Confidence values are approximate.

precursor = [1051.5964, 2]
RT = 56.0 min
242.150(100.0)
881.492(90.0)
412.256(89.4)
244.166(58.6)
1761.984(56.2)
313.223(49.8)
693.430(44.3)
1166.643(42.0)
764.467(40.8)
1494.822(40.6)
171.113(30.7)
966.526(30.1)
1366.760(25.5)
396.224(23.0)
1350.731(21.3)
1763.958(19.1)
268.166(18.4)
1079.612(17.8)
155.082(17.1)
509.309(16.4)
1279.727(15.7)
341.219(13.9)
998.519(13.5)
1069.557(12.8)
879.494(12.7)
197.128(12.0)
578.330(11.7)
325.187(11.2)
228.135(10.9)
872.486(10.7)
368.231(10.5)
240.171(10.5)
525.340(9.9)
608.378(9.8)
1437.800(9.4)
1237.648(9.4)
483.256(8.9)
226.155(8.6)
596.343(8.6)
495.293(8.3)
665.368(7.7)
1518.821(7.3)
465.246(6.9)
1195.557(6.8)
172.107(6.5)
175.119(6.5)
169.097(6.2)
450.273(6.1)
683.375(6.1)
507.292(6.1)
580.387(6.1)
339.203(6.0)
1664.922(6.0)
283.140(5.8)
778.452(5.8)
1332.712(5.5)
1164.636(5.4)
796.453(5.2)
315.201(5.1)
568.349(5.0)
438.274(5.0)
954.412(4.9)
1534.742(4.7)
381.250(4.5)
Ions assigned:
m/z 242.150: b3+
m/z 881.492: y19++
m/z 412.256: y4+
m/z 244.166: y2+
m/z 1761.984: y19+
m/z 313.223: a4+
m/z 693.430: y7+
m/z 1166.643: y12+
m/z 764.467: y8+
m/z 1494.822: y16+
m/z 171.113: b2+
m/z 966.526: y10+
m/z 1366.760: y14+
m/z 396.224: int(PGIGA)
m/z 268.166: int(AVP)
m/z 1079.612: y11+
m/z 155.082: int(PG)
m/z 1279.727: y13+
m/z 341.219: b4+
m/z 879.494: y9+
m/z 197.128: int(VP)
m/z 325.187: int(GAVP)
m/z 228.135: int(GAV)
m/z 872.486: y19-H2O++
m/z 525.340: y5+
m/z 608.378: b7+
m/z 1437.800: y15+
m/z 483.256: int(PGIGAS)
m/z 226.155: y2-H2O+
m/z 495.293: b6+
m/z 169.097: int(AP)
m/z 450.273: int(PALPA)
m/z 1664.922: y18+
m/z 315.201: y3+
m/z 438.274: b5+
Proposed sequence: IGAVPGIGASLSLSDAPALPAPK
How sure: confident
Mods: none
Formula: C95H160N24O29
Monoisotopic mass: 2101.1783 Da
Bond coverage: 19 of 22
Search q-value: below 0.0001
Organism: Frankia alni

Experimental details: The specimen is from Frankia alni ACN14a. The sample: strain: ACN14a. Protease: trypsin. The experiment used Q Exactive as its mass spectrometer.